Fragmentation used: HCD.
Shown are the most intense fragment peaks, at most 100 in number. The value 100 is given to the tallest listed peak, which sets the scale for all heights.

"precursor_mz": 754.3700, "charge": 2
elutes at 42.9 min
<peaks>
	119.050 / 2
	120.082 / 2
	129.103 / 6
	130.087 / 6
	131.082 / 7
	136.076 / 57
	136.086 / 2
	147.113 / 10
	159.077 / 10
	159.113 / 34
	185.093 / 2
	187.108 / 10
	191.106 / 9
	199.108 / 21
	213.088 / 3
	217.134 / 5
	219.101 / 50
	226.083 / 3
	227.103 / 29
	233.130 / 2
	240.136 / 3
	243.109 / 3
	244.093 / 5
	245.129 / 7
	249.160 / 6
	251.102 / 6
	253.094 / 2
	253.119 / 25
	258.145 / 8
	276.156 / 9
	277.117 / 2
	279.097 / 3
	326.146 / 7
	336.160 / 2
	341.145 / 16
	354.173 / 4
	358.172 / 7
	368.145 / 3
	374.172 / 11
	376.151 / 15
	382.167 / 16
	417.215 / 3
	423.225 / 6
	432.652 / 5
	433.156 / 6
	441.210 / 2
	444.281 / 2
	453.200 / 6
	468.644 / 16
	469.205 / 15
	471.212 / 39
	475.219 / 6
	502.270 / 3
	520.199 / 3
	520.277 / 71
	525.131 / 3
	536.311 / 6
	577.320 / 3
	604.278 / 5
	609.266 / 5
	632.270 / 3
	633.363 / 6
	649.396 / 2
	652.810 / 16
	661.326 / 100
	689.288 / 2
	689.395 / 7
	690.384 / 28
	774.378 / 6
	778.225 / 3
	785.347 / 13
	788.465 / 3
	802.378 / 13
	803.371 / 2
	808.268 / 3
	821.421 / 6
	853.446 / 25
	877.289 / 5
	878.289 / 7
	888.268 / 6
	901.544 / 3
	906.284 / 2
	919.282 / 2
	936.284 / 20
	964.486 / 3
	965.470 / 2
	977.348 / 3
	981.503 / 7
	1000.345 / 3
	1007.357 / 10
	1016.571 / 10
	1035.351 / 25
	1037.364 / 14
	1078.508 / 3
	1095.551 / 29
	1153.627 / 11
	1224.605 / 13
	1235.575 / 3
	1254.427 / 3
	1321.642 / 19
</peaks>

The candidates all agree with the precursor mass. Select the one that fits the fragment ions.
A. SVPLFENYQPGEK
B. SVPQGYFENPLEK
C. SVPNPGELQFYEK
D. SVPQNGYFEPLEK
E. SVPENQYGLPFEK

Answer E: SVPENQYGLPFEK. The b and y ions that match come to 7 for A, 6 for B, 6 for C, 6 for D and 12 for E.

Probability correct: 0.90
Annotation:
120.082 imm(F)
129.103 y1-H2O
130.087 y1-NH3
136.076 imm(Y)
147.113 y1
159.113 a2
187.108 b2
199.108 int(PE-CO)
217.134 int(PF-CO)
226.083 int(EN-H2O)
227.103 int(PE)
243.109 int(NQ)
244.093 int(EN)
245.129 int(PF)
258.145 y2-H2O
276.156 y2
277.117 int(FE)
341.145 int(PEN)
374.172 int(PFE)
423.225 y3
469.205 int(PENQ)
502.270 y4-H2O
520.277 y4
632.270 int(PENQY)
633.363 y5
652.810 y11-NH3^2+
661.326 y11^2+
689.288 int(PENQYG)
690.384 y6
853.446 y7
964.486 y8-NH3
981.503 y8
1095.551 y9
1321.642 y11